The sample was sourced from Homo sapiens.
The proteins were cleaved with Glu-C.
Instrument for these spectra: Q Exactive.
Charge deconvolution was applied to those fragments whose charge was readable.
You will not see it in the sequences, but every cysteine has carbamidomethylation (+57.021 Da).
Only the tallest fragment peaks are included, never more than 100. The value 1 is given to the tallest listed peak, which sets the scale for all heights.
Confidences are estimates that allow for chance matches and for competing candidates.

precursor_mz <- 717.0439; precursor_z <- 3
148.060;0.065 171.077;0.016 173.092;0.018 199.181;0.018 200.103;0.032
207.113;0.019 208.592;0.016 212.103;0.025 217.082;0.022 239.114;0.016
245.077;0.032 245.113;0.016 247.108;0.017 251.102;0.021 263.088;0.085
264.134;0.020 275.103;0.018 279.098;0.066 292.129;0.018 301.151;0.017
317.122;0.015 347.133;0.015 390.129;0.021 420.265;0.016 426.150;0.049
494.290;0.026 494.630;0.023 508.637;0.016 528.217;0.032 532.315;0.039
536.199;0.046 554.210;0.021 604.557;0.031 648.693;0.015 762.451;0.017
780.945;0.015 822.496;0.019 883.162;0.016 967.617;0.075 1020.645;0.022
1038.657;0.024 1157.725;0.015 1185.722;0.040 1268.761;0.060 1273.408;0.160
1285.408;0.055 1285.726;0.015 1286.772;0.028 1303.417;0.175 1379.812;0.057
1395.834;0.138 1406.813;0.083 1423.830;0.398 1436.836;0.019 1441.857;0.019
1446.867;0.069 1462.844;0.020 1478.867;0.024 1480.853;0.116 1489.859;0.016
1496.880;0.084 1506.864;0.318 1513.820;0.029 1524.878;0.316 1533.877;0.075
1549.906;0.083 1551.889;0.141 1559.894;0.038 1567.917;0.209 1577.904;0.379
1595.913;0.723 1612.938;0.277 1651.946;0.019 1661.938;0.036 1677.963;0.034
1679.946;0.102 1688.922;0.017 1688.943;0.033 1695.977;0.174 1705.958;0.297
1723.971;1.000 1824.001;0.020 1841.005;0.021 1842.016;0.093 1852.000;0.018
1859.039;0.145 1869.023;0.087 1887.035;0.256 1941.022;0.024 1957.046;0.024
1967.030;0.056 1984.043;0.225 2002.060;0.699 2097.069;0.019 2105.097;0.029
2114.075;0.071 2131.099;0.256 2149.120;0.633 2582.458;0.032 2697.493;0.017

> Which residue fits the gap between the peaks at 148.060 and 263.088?
The match is aspartate (D): gap 115.028, residue mass 115.027.

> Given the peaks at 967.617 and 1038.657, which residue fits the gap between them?
The peaks are 71.040 apart, matching alanine (A) with residue mass 71.037.

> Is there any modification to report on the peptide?
The answer is no.

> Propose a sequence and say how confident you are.
TRRQLALKAFTHTAQYDE, 0.99

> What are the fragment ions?
148.060 is y1, 173.092 is int. TA, 200.103 is int. AQ, 239.114 is int. TH, 245.077 is y2-H2O, 251.102 is int. YD-CO, 263.088 is y2, 264.134 is int. QY-CO, 279.098 is int. YD, 292.129 is int. QY, 301.151 is int. TAQ, 420.265 is b7++, 426.150 is y3, 536.199 is y4-H2O, 554.210 is y4, 822.496 is b7-NH3, 967.617 is b8, 1020.645 is b9-H2O, 1038.657 is b9, 1157.725 is a10, 1185.722 is b10, 1268.761 is b11-H2O, 1286.772 is b11, 1395.834 is a12, 1406.813 is b12-NH3, 1423.830 is b12, 1496.880 is a13, 1506.864 is b13-H2O, 1524.878 is b13, 1567.917 is a14, 1577.904 is b14-H2O, 1595.913 is b14, 1695.977 is a15, 1705.958 is b15-H2O, 1723.971 is b15, 1859.039 is a16, 1869.023 is b16-H2O, 1887.035 is b16, 1984.043 is b17-H2O, 2002.060 is b17, 2149.120 is p